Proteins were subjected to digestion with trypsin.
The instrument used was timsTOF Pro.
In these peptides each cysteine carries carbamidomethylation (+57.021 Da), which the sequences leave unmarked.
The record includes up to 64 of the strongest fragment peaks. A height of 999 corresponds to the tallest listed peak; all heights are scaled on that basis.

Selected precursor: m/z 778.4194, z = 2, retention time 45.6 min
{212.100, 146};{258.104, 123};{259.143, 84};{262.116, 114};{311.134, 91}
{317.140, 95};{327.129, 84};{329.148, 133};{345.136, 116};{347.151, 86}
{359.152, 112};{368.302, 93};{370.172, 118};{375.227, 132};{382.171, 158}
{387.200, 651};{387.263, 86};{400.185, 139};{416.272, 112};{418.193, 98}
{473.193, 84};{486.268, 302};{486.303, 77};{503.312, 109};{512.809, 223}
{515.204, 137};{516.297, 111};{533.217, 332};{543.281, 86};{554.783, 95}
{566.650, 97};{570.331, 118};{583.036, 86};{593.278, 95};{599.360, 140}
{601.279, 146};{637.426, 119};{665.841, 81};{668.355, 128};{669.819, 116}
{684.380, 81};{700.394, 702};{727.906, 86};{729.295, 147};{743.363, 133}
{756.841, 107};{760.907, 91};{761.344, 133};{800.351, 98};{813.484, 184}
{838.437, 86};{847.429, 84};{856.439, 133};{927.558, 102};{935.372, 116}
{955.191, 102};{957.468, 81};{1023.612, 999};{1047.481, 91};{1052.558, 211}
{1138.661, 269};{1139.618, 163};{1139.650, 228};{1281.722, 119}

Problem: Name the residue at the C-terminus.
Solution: Arginine (R).

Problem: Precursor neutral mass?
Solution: Subtract 1.00728 from the m/z and multiply the result by 2: 1554.824 Da.

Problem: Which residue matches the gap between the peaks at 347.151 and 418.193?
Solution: They sit 71.042 apart, and that matches alanine (A) (residue mass 71.037).

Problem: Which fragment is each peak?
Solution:
b3-H2O	258.104
b4-H2O	329.148
b4	347.151
y3-NH3	370.172
y3	387.200
b5-H2O	400.185
b5	418.193
y4	486.268
y9-H2O^2	503.312
b6-H2O	515.204
b6	533.217
y5	599.360
PLITLV internal	637.426
y13^2	684.380
y6	700.394
y14^2	727.906
b8	743.363
y7	813.484
b9-H2O	838.437
b9	856.439
y9	1023.612
b11-H2O	1052.558
y10	1138.661

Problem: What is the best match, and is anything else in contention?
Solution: TSSAADPLITLVPDR
Posterior probability: 0.99

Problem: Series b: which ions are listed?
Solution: b4, b5, b6, b8 and b9.

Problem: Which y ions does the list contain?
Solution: y3, y4, y5, y6, y7, y9, y10, y13 and y14.

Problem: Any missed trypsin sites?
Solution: None.

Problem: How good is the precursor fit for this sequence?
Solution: A theoretical m/z of 778.4199 puts the error at -0.7 ppm.